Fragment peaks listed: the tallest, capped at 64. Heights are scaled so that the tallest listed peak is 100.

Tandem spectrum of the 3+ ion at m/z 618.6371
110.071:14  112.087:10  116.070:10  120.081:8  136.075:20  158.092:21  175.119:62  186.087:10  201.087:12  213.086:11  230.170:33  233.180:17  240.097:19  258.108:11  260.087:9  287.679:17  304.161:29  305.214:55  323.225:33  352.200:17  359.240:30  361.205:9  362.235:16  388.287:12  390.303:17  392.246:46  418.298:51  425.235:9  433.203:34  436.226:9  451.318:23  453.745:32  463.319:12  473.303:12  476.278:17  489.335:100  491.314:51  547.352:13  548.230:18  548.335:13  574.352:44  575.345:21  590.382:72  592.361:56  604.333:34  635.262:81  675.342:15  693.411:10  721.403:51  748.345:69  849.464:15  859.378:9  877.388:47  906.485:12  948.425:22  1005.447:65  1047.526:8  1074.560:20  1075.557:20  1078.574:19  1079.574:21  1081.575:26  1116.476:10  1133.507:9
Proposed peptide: (tmtpro)-SVTEQGAELSN(deam)EER 99%
Calculated mass: 1852.8975 Da | Error: -4.3 ppm | Explained intensity: 53% | Bond coverage: 13 of 13 | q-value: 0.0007 | From protein: 14-3-3 protein zeta/delta (YWHAZ, P63104) | Protein positions: 28-41 | Precursor neutral mass: 1852.889 Da
Assigned peaks:
mz,ion
635.26,y5+
748.35,y6+
1005.45,y9+
175.12,y1+
592.36,b3+
305.21,tag ion
721.40,b4+
491.31,b2+
877.39,y7+
392.25,b1+
574.35,b3-H2O+
433.20,y3+
304.16,y2+
948.43,y8+
158.09,y1-NH3+
240.10,EQ-H2O internal
548.23,y4+
849.46,b5+
906.49,b6+
201.09,AE internal
473.30,b2-H2O+
463.32,a2+
258.11,EQ internal
693.41,a4+
1116.48,y10-NH3+
186.09,QG internal
112.09,Imm-R-NH3
859.38,y7-H2O+
1133.51,y10+

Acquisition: Source organism: Homo sapiens. The enzyme used for digestion was trypsin. Spectra were acquired by HCD fragmentation; the instrument was Orbitrap Exploris 480.